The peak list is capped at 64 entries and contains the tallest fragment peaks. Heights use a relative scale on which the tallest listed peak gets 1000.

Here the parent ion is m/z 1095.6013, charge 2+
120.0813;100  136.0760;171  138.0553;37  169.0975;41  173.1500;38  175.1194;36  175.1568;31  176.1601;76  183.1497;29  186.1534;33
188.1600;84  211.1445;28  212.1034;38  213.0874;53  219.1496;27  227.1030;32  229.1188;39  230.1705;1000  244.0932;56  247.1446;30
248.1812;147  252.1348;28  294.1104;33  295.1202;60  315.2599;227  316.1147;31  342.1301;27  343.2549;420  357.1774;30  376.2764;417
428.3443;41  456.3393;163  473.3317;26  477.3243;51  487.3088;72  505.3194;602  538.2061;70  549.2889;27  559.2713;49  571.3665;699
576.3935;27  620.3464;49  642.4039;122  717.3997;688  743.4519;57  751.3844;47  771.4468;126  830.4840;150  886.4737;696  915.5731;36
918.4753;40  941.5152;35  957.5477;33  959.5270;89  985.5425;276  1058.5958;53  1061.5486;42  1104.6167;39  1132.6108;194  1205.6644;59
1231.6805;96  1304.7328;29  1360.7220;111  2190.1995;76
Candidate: [+229.1629]-LLDAEDVFVELPDEK[+229.1629]
Estimated confidence: 99%
Mods: a TMT 6/10/11-plex tag on the N-terminus and a TMT 6/10/11-plex tag on K15
Mass error: +0.3 ppm
Matched intensity: 83%
Cleavages seen: 14 of 14
Measured neutral mass: 2189.188 Da
Peak assignments: 120.08 = imm F | 183.15 = internal LP-CO | 211.14 = internal LP | 213.09 = internal PD | 219.15 = internal VF-CO | 229.12 = internal LD | 230.17 = intact tag | 247.14 = internal VF | 315.26 = a1 | 316.11 = internal DAE | 342.13 = internal PDE | 343.25 = b1 | 376.28 = y1 | 428.34 = a2 | 456.34 = b2 | 487.31 = y2-H2O | 505.32 = y2 | 571.37 = b3 | 620.35 = y3 | 642.40 = b4 | 717.40 = y4 | 743.45 = a5 | 771.45 = b5 | 830.48 = y5 | 886.47 = b6 | 941.52 = y6-H2O | 957.55 = a7 | 959.53 = y6 | 985.54 = b7 | 1058.60 = y7 | 1104.62 = a8 | 1132.61 = b8 | 1205.66 = y8 | 1231.68 = b9 | 1304.73 = y9 | 1360.72 = b10 | 2190.20 = precursor

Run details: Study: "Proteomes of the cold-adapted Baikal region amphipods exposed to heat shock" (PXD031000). Conditions of this sample: organism: Eulimnogammarus verrucosus; material: whole body; mixed conditions: heat shock (24.6 °C, 24 h), control 6 °C before and after exposition, pooled reference. Protease: trypsin. The spectra were recorded on Q Exactive. These are deconvoluted peaks, so an ion of higher charge, the precursor included, can appear at its 1+ m/z.